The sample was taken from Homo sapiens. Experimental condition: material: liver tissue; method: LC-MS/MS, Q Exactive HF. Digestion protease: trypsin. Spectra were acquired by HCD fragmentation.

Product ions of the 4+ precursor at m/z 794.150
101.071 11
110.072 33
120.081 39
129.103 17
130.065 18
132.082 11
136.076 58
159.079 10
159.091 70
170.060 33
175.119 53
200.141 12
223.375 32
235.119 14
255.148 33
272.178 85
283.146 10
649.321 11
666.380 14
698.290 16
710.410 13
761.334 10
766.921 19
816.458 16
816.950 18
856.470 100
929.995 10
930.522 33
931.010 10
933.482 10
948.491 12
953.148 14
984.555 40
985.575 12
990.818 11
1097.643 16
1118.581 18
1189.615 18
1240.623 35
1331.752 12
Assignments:
  175.119 y1
  856.470 y7
  984.555 y8
  1097.643 y9
  1331.752 y11
  666.380 y11^2+
  766.921 y13^2+
  816.458 y14^2+
  930.522 y16^2+
  1240.623 y21^2+
  1118.581 y19-18^2+
  272.178 a2
  235.119 internal HP
  101.071 imm Q
  110.072 imm H
  136.076 imm Y
  159.091 imm W
Candidate sequences:
* WIQEHPEC[Carbamidomethyl]AYN[Deamidated]LVNSPHLKPAWVLDR [60%]
* WIQEHPEC[Carbamidomethyl]AYNLVNSPHLKPAWVLDR picked at isotope +1 [30%]
Either deamidation, or the instrument picked a heavier isotope.
Species: Homo sapiens
Observed mass: 3172.571 Da